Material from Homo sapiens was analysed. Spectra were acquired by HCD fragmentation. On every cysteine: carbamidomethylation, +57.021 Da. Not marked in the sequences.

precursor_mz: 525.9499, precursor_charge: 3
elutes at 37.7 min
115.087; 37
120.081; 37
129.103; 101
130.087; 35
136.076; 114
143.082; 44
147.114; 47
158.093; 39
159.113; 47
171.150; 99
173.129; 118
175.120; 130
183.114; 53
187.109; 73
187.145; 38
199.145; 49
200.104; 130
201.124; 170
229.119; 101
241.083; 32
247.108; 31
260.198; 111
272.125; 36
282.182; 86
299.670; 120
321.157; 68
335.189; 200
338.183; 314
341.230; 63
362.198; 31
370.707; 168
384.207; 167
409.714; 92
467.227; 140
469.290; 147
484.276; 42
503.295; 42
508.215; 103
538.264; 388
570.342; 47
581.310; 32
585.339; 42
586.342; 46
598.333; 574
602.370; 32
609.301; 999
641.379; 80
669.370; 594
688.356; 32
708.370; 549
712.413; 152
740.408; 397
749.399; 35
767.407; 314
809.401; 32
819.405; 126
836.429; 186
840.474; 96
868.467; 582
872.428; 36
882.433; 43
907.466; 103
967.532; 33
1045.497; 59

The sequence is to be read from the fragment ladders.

The neutral mass of the precursor (m/z 525.9499, 3+) is 1574.828 Da.

y ions in order from the C-terminus, measured from water plus a proton (19.018):
y1 175.120: +156.102 = R
y2 338.183: +163.063 = Y
y3 467.227: +129.044 = E
y4 538.264: +71.037 = A
y5 609.301: +71.037 = A
y6 708.370: +99.069 = V
y7 836.429: +128.059 = Q
y8 907.466: +71.037 = A
Difference between MH+ and the last y ion: 668.37 = residues left unassigned

b ladder (N-terminus first), start = proton (1.007):
b(n) 341.230: +340.223 = residues left unassigned
b(n) 469.290: +128.060 = Q
b(n) 598.333: +129.043 = E
b(n) 669.370: +71.037 = A
b(n) 740.408: +71.038 = A
b(n) 868.467: +128.059 = Q
b(n) 967.532: +99.065 = V

What the steps support is [340.223]QEAAQVAAEYR; they leave the rest open.

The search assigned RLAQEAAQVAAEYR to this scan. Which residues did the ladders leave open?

340.223: RLA, 340.222 by calculation
The peptide's calculated mass is 1574.817 Da.

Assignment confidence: firm
Interpreted peaks: [(609.301, "y5"), (669.370, "b6"), (868.467, "b8"), (598.333, "b5"), (708.370, "y6"), (740.408, "b7"), (538.264, "y4"), (338.183, "y2"), (335.189, "b6++"), (836.429, "y7"), (370.707, "b7++"), (712.413, "a7"), (469.290, "b4"), (467.227, "y3"), (175.120, "y1"), (200.104, "int AQ"), (819.405, "y7-NH3"), (299.670, "b5++"), (136.076, "Imm-Y"), (907.466, "y8"), (840.474, "a8"), (409.714, "y7-H2O++"), (641.379, "a6"), (321.157, "y2-NH3"), (341.230, "b3"), (143.082, "int AA"), (484.276, "b9++"), (158.093, "y1-NH3"), (115.087, "int AA-CO"), (272.125, "int EAA"), (967.532, "b9"), (581.310, "b5-NH3"), (362.198, "b7-NH3++")]